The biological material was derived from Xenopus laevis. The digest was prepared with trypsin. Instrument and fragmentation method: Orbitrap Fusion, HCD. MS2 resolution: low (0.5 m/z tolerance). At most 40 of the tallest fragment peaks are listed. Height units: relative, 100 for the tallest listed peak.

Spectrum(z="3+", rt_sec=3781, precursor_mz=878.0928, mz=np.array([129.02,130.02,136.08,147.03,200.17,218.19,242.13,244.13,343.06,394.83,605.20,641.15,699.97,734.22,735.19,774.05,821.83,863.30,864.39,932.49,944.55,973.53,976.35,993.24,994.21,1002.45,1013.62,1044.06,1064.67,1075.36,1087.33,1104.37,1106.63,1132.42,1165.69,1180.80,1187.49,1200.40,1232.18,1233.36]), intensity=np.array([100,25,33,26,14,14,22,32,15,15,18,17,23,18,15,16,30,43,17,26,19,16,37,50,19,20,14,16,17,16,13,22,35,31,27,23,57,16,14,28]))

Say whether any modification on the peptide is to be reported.
No modification to report.

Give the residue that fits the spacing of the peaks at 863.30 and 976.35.
The interval measures 113.05 and matches leucine or isoleucine (L/I), residue mass 113.08.

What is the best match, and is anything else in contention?
* LKQMEDEKNGLLEQLEEEEEAK (prob. 99%)

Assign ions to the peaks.
| m/z | ion |
|---|---|
| 129.02 | y1-H2O |
| 147.03 | y1 |
| 218.19 | y2 |
| 242.13 | b2 |
| 605.20 | y5 |
| 734.22 | y6 |
| 863.30 | y7 |
| 864.39 | y7 isotope |
| 944.55 | y16++ |
| 976.35 | y8 |
| 1002.45 | b8 |
| 1087.33 | y9-NH3 |
| 1104.37 | y9 |
| 1132.42 | y19++ |
| 1233.36 | y10 |

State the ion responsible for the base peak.
Assignment for m/z 129.02: y1-H2O, i.e. the last residue (K), charge 1+ after loss of water.